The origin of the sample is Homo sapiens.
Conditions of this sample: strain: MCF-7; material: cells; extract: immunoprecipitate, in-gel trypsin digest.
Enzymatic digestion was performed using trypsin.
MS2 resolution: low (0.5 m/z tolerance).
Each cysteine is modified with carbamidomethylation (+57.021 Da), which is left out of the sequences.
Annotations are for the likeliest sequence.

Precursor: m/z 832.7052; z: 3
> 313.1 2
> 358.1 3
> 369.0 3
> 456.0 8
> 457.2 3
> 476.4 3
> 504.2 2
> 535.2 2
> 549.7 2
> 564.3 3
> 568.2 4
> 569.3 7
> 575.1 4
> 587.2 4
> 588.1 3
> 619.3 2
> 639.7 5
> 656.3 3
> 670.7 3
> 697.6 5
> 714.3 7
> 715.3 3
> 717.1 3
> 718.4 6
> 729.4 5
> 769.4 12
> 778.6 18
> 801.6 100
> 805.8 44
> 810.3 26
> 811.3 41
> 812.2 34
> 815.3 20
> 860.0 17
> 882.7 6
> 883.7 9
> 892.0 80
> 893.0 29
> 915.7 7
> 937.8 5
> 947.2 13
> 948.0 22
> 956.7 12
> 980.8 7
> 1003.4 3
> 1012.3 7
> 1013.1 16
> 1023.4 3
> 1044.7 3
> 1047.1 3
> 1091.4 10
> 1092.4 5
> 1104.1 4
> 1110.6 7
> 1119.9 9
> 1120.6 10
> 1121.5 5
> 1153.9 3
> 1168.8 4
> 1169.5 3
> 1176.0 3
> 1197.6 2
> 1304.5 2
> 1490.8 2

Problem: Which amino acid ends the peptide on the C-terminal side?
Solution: K (lysine).

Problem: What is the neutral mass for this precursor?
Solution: 2495.094 Da, calculated as (m/z − 1.00728) × 3.

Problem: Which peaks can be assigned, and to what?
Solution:
ion	m/z
y15++	892.0
y19++	1119.9
y20++	1168.8
b6	714.3
b7	811.3
b12++	697.6
y15-NH3++	883.7
b17-H2O++ or y16-H2O++	947.2

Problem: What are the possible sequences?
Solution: {"CPSQLQPAPREEETGTEEYM[Oxidation]K": 0.99}

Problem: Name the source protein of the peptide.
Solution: Insulin receptor substrate 1 (IRS1, P35568), residues 923 to 943.

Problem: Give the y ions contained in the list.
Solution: y15, y19 and y20.

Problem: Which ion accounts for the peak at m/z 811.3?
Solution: The annotation at m/z 811.3 is b7, which stands for the first 7 residues (CPSQLQP), charge 1+.